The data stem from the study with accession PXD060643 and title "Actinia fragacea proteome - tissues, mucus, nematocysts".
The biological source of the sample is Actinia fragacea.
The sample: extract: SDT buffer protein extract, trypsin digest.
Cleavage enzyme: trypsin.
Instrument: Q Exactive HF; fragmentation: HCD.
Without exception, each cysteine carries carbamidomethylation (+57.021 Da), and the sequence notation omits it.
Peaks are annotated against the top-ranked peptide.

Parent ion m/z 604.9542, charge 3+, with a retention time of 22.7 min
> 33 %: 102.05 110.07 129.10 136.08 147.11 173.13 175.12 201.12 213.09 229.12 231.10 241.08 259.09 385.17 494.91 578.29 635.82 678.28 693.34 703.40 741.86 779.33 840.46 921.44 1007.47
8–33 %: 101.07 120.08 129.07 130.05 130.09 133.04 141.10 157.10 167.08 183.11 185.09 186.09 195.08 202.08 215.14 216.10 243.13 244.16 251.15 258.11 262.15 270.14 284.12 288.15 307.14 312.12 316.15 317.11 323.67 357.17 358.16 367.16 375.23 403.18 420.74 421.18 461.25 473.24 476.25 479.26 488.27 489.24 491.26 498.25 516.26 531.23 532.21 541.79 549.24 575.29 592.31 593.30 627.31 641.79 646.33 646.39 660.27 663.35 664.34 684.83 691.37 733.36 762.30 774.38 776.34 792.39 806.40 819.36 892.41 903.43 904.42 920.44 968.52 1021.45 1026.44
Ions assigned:
y(1): 147.11
y(2): 307.14
y(3): 421.18
y(4): 549.24
y(5): 678.28
y(6): 779.33
y(7): 892.41
y(8): 1021.45
b(2): 229.12
b(4): 479.26
b(5): 593.30
b(6): 664.34
b(7): 792.39
b(8): 921.44
y(1)-H2O: 129.10
y(1)-NH3: 130.09
y(4)-H2O: 531.23
y(4)-NH3: 532.21
y(5)-H2O: 660.27
y(6)-NH3: 762.30
b(4)-H2O: 461.25
b(5)-H2O: 575.29
b(6)-H2O: 646.33
b(6)-H2O²⁺: 323.67
b(7)-H2O: 774.38
b(8)-H2O: 903.43
b(8)-NH3: 904.42
a(1): 102.05
a(2): 201.12
immonium Q: 101.07
immonium H: 110.07
immonium C(cam): 133.04
Best match: EVLHNAQEITEQNCK [0.99]
Chemical formula: C74H121N23O28S
Calculated monoisotopic mass: 1811.8472 Da
Intensity explained: 37%
Cleavages seen: 12 of 14
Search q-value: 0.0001
Measured neutral mass: 1811.841 Da
Cleavage: one end was not made by the enzyme